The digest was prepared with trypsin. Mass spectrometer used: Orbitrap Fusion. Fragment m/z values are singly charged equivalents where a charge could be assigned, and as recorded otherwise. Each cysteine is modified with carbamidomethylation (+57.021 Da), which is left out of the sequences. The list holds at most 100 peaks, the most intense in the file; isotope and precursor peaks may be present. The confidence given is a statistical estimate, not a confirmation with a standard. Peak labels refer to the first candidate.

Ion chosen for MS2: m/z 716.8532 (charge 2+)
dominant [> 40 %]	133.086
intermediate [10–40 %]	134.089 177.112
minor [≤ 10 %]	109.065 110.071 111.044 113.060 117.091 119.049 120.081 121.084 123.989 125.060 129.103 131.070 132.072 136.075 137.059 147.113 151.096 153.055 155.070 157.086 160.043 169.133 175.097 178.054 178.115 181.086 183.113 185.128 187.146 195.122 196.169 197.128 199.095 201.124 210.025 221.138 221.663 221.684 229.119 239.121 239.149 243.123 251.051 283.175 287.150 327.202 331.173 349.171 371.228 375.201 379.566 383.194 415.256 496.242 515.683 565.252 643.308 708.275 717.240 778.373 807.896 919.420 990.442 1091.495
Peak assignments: y1 147.11 | y3 349.17 | y4 496.24 | y5 643.31 | y7 919.42 | y8 990.44 | y9 1091.50 | b2 229.12 | y1-18 129.10 | a2 201.12 | immonium F 120.08 | immonium F+i 121.08
Candidate peptides:
1) LDLTAFEFFSDK, 90%
PTMs: none | Molecular formula: C68H97N13O21 | Bonds covered: 8 of 11 | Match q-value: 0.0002 | Neutral mass: 1431.692 Da